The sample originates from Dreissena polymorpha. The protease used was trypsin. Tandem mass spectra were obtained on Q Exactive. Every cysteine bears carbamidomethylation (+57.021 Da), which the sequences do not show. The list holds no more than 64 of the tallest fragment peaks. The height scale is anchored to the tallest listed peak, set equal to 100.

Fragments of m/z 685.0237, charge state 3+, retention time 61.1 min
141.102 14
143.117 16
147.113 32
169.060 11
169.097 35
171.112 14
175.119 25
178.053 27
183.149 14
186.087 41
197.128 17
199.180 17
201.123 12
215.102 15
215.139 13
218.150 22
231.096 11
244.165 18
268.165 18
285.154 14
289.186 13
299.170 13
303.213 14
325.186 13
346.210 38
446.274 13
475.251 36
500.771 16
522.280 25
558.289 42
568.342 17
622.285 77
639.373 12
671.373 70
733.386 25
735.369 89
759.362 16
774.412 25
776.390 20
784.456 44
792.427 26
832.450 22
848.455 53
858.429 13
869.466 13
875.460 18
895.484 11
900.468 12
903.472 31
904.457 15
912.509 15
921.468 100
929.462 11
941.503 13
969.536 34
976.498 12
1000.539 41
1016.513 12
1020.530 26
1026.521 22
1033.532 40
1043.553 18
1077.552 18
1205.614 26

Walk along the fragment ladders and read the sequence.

For the precursor at m/z 685.0237 in charge state 3+, the neutral mass is 2052.049 Da.

y ions read from the C-terminal end; the starting point is water plus a proton (19.018):
y1 147.113: +128.095 = K
y2 218.150: +71.037 = A
y3 289.186: +71.036 = A
y4 346.210: +57.024 = G
y5 475.251: +129.041 = E
y6 622.285: +147.034 = M(+15.99)
y7 735.369: +113.084 = L/I
y8 848.455: +113.086 = L/I
y9 976.498: +128.043 = Q
y10 1033.532: +57.034 = G
Intact peptide (MH+) less the final y ion: 1019.52 = an unread stretch

From a start of one proton (1.007), the b ions read from the N-terminal end:
b 446.274: +445.267 = an unread stretch
b 792.427: +346.153 = an unread stretch
b 921.468: +129.041 = E
b 1020.530: +99.062 = V
b 1077.552: +57.022 = G
b 1205.614: +128.062 = Q

What the steps support is [gap 445.267][gap 346.153]EVGQLLM(+15.99)EGAAK; they leave the rest open. Leu and Ile weigh the same, so both are written L.

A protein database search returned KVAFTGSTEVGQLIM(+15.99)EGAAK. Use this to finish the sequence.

KVAF weighs 445.269, for the gap of 445.267.
TGST weighs 346.149, for the gap of 346.153.
Its calculated mass is 2052.056 Da, and the precursor gives 2052.049.

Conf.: confident
Explained peaks: y1 147.113, y2 218.150, y3 289.186, y4 346.210, y5 475.251, y6 622.285, y7 735.369, y8 848.455, y9 976.498, y10 1033.532, b4 446.274, b8 792.427, b9 921.468, b10 1020.530, b11 1077.552, b12 1205.614, y2-NH3 201.123, y7-CH4SO 671.373, y8-CH4SO 784.456, y9-CH4SO 912.509, y10-CH4SO 969.536, y10-NH3 1016.513, y11-NH3++ 558.289, b3-H2O++ 141.102, b8-H2O 774.412, int. VA-CO 143.117, int. VA 171.112, int. GQ 186.087, int. TE 231.096, int. VGQ 285.154, int. GQL 299.170